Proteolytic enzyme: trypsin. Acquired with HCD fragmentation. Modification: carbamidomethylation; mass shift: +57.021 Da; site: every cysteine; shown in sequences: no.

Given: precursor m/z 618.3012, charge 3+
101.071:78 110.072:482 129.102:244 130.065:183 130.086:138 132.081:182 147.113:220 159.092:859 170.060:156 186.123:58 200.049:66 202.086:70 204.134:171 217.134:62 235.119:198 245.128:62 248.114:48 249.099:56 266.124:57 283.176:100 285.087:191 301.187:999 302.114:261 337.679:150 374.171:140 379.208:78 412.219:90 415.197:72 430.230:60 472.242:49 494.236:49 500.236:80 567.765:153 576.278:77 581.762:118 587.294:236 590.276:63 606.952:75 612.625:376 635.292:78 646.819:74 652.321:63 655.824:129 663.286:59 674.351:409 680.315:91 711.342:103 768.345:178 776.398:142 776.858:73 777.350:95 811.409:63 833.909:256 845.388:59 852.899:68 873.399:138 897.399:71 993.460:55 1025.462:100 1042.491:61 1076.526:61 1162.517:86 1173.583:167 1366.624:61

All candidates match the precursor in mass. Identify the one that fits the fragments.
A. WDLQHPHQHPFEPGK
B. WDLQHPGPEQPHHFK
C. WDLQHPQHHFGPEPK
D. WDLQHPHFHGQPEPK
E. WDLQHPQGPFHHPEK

Option A.

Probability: 99%
Annotated peaks:
| m/z | ion |
|---|---|
| 101.071 | Q immonium |
| 110.072 | H immonium |
| 129.102 | y1-H2O+ |
| 130.086 | y1-NH3+ |
| 147.113 | y1+ |
| 159.092 | W immonium |
| 186.123 | y2-H2O+ |
| 204.134 | y2+ |
| 217.134 | internal-PF-CO |
| 235.119 | internal-HP |
| 245.128 | internal-PF |
| 266.124 | internal-QH |
| 283.176 | y3-H2O+ |
| 301.187 | y3+ |
| 302.114 | b2+ |
| 337.679 | y6++ |
| 374.171 | internal-PFE |
| 379.208 | internal-LQH |
| 412.219 | y4-H2O+ |
| 415.197 | b3+ |
| 430.230 | y4+ |
| 494.236 | internal-DLQH |
| 500.236 | internal-QHPH |
| 581.762 | b9-NH3++ |
| 587.294 | y10++ |
| 590.276 | b9++ |
| 612.625 | prec-NH3+++ |
| 646.819 | y11-H2O++ |
| 652.321 | a5+ |
| 655.824 | y11++ |
| 663.286 | b5-NH3+ |
| 674.351 | y6+ |
| 680.315 | b5+ |
| 711.342 | y12-NH3++ |
| 768.345 | b12-NH3++ |
| 776.398 | y13++ |
| 776.858 | b12++ |
| 811.409 | y7+ |
| 833.909 | y14++ |
| 845.388 | b14-NH3++ |
| 897.399 | b7-NH3+ |
| 1025.462 | b8-NH3+ |
| 1042.491 | b8+ |
| 1076.526 | y9+ |
| 1162.517 | b9-NH3+ |
| 1173.583 | y10+ |